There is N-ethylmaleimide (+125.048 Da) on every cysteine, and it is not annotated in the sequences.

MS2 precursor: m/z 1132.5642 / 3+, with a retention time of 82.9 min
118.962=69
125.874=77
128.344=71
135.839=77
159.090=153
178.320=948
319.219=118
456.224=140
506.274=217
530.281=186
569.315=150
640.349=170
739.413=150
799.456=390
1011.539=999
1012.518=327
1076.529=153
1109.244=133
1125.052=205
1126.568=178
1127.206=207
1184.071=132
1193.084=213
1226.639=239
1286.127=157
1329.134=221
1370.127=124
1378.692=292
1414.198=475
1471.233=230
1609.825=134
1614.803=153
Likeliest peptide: APTWLAVSGQHPIVYTGDEFSQPDGVLHAFR
Conf.: probable
Runners-up: none found
Modifications: none
Chemical formula: C156H227N41O45
Error: -0.8 ppm
Bond coverage: 9 of 30
Species: Rhodotorula toruloides
Precursor neutral mass: 3394.671 Da
Stretches of unproven order: A1-W4, S8-Q10, H11-F20, S21-Q22, P23-D24, G25-L27, H28-R31
Assigned peaks:
y4: 530.281
y7: 799.456
y9^2: 506.274
y11: 1226.639
y24^2: 1329.134
y25^2: 1378.692
y26^2: 1414.198
b4: 456.224
b5: 569.315
b6: 640.349
b7: 739.413
b10: 1011.539
b22^2: 1193.084
b20-H2O^2: 1076.529
b22-H2O^2: 1184.071
p-H2O^3: 1126.568
W immonium: 159.090

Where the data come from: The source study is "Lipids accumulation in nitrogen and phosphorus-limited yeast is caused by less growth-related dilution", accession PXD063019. The study's record names Yarrowia lipolytica and Rhodotorula toruloides. Conditions of this sample: strain: IFO0880; material: cells; method: label-free data-dependent acquisition, Orbitrap Fusion Lumos. Proteolytic enzyme: trypsin. Frag. method: HCD.